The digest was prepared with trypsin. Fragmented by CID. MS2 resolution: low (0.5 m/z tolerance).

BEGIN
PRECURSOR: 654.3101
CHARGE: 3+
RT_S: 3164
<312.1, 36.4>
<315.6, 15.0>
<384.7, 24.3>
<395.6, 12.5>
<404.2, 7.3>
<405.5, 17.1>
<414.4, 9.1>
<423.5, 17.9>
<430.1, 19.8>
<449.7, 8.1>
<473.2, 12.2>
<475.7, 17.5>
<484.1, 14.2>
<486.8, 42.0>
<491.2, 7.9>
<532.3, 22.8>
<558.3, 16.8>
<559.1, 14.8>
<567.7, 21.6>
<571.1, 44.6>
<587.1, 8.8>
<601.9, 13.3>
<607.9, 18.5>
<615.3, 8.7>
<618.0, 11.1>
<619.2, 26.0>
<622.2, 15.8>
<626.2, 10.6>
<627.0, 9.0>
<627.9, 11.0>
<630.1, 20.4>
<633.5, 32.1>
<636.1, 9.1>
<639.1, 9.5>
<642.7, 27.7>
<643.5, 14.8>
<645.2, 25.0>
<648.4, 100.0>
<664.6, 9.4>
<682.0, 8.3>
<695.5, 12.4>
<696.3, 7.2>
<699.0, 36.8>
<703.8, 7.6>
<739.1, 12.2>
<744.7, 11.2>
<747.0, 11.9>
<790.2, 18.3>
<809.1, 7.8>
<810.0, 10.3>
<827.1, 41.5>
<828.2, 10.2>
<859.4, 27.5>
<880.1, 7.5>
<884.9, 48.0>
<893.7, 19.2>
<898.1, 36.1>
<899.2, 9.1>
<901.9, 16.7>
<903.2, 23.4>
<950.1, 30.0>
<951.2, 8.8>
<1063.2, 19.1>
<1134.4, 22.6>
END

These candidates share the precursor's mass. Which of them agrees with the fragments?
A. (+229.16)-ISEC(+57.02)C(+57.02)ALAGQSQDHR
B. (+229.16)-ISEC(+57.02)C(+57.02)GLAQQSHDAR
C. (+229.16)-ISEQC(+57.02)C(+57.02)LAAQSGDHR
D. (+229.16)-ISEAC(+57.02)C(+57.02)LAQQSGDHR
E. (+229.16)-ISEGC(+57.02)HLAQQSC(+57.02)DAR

D ((+229.16)-ISEAC(+57.02)C(+57.02)LAQQSGDHR).

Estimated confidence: 0.99
Peak annotations:
312.1  y2
414.4  y7++
430.1  b2
449.7  y8++
484.1  y4
532.3  b7++
567.7  b8++
571.1  y5
630.1  b4
648.4  p-H2O+++
695.5  b10++
699.0  y6
739.1  b11++
790.2  b5
809.1  y7-H2O
827.1  y7
828.2  y7 iso1
880.1  y8-H2O
884.9  b14-H2O++
893.7  b14++
898.1  y8
899.2  y8 iso1
950.1  b6
951.2  b6 iso1
1063.2  b7
1134.4  b8